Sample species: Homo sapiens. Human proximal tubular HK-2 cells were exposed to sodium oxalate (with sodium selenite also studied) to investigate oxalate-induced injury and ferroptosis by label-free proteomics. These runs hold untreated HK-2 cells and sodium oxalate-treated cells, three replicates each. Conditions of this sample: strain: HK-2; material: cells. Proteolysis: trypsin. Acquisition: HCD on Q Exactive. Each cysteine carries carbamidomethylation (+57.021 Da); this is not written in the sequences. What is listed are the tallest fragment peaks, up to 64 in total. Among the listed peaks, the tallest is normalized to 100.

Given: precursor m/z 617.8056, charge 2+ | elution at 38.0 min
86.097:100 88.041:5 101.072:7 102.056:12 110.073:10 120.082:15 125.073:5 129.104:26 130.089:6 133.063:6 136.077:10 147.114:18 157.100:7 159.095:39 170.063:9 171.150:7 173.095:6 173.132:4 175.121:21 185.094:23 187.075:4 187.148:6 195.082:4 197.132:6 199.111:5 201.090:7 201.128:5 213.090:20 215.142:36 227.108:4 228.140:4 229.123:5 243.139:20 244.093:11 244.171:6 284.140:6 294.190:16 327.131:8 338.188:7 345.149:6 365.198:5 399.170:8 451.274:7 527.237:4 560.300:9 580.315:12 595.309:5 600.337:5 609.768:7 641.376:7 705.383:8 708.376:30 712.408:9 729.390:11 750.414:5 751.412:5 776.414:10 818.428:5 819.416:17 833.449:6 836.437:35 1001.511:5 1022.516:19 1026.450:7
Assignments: 175.121 is y1+ +R, 338.188 is y2+ +Y, 451.274 is y3+ +L, 580.315 is y4+ +E, 708.376 is y5+ +Q, 836.437 is y6+ +Q, 1022.516 is y7+ +W, 213.090 is b2+ +DP, 399.170 is b3+ +W, 527.237 is b4+ +Q, 818.428 is y6-H2O+, 819.416 is y6-NH3+, 195.082 is b2-H2O+, 88.041 is a1+, 185.094 is a2+, 215.142 is internal EL-CO, 243.139 is internal EL, 86.097 is L/I immonium, 101.072 is Q immonium, 102.056 is E immonium, 136.077 is Y immonium, 159.095 is W immonium
Interpretation: DPWQQELYR (confidence 99%)
PTMs: none
Intensity explained: 58%
Backbone bonds with an ion: 7 of 8
Protein: Very long-chain specific acyl-CoA dehydrogenase, mitochondrial (ACADVL, P49748)
Location: 624-632
Residues the ladder does not order: D1-P2